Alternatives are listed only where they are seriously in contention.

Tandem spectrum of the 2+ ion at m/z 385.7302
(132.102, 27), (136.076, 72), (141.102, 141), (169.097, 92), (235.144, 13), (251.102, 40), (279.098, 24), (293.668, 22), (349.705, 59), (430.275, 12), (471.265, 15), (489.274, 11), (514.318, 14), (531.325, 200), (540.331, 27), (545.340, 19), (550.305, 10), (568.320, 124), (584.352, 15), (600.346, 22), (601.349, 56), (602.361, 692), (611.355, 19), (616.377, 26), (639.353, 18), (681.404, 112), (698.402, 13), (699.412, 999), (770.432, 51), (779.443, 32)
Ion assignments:
y1 +L: 132.102
y4 +RAA: 430.275
y5 +T: 531.325
y6 +A: 602.361
y7 +P: 699.412
b2 +AP: 169.097
b6: 568.320
b7 +A: 639.353
y6-H2O: 584.352
y7-H2O: 681.404
b6-H2O: 550.305
a2: 141.102
Top candidate: APATRAAL - 0.99
Elemental formula: C33H59N11O10 | Precursor mass error: +1.6 ppm | Share of listed intensity explained: 82% | Taxon: Homo sapiens | Order not shown by the fragments: R5-A6

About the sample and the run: The sample derives from Homo sapiens. Which protease was used? None; the peptides were measured undigested. Instrument for these spectra: Q Exactive.